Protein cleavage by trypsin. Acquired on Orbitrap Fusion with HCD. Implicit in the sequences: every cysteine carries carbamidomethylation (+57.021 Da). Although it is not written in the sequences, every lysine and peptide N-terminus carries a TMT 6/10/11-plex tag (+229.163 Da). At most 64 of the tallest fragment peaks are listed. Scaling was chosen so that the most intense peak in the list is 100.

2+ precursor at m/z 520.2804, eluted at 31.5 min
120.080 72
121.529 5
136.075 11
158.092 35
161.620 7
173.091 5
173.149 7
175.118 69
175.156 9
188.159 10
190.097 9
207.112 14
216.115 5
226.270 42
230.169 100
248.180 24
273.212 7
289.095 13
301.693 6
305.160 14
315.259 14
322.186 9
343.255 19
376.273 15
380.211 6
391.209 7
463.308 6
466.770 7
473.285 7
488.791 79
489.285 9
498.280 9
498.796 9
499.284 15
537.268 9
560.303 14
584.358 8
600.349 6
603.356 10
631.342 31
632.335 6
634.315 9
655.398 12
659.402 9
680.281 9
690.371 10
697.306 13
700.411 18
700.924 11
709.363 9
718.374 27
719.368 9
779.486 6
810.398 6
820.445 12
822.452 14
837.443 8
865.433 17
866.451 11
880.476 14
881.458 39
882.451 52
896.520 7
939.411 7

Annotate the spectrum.
y1 +R at 175.118 | y2 +F at 322.186 | y6 at 697.306 | b1 +L at 343.255 | b3 +CG at 560.303 | b4 +A at 631.342 | b5 +S at 718.374 | b6 +F at 865.433 | y1-NH3 at 158.092 | y2-NH3 at 305.160 | y3-H2O at 391.209 | y6-NH3 at 680.281 | a1 at 315.259 | a6 at 837.443 | int(CGA) at 289.095 | Imm-F at 120.080 | intact tag at 230.169

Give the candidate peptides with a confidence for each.
LCGASFR (secure, 99%)